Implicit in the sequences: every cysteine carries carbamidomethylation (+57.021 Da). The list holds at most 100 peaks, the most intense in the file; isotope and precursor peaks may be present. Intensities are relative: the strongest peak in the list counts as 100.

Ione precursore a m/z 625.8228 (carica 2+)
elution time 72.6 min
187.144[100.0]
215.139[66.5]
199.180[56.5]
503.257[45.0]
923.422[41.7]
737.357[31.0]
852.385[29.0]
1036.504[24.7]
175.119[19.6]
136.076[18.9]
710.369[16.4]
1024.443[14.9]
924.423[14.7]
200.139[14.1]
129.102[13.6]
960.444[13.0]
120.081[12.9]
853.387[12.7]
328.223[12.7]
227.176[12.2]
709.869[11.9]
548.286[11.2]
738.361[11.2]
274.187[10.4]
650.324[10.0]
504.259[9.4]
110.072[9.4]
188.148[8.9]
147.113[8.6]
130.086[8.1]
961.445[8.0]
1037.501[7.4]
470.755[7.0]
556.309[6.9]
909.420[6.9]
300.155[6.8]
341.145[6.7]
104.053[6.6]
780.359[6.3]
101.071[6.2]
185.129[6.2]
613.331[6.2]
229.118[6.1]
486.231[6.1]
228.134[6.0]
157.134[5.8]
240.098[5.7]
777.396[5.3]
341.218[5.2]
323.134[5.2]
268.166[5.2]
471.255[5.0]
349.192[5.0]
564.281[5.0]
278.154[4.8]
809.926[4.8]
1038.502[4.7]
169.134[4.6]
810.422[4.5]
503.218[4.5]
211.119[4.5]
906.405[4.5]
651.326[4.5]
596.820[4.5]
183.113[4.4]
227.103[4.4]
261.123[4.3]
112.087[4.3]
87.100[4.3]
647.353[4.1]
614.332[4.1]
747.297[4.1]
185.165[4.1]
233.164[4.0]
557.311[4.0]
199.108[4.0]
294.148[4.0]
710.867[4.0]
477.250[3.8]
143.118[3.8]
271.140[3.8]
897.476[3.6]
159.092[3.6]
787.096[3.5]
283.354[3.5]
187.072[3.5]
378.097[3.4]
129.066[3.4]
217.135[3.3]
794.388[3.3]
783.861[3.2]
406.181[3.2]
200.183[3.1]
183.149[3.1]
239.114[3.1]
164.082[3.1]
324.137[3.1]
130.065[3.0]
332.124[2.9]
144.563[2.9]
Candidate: TLLADSFPSSGR [99%]
Chemical formula: C54H87N15O19
Cleavages seen: 7 of 11
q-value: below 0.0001
Observed mass: 1249.631 Da
Residues the ladder does not order: T1-L2, P8-G11
Fragment matches:
ion	m/z
imm R-17	112.087
imm F	120.081
internal LA-28	157.134
y1	175.119
internal LA	185.129
internal AD	187.072
a2	187.144
a2 13C	188.148
internal LL-28	199.180
internal LL-28 13C	200.183
b2	215.139
internal LL	227.176
internal LAD	300.155
b3	328.223
y5-17	486.231
y5	503.257
y5 13C	504.259
y6	650.324
y6 13C	651.326
y7	737.357
y7 13C	738.361
y8	852.385
y8 13C	853.387
y9	923.422
y9 13C	924.423
y10	1036.504
y10 13C	1037.501
y10 13C2	1038.502

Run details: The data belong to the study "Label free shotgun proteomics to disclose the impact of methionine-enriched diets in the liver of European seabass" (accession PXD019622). Organism: Dicentrarchus labrax. The sample: material: liver; time: 85 days of feeding. The peptides come from proteins digested with trypsin. Data acquired on Q Exactive.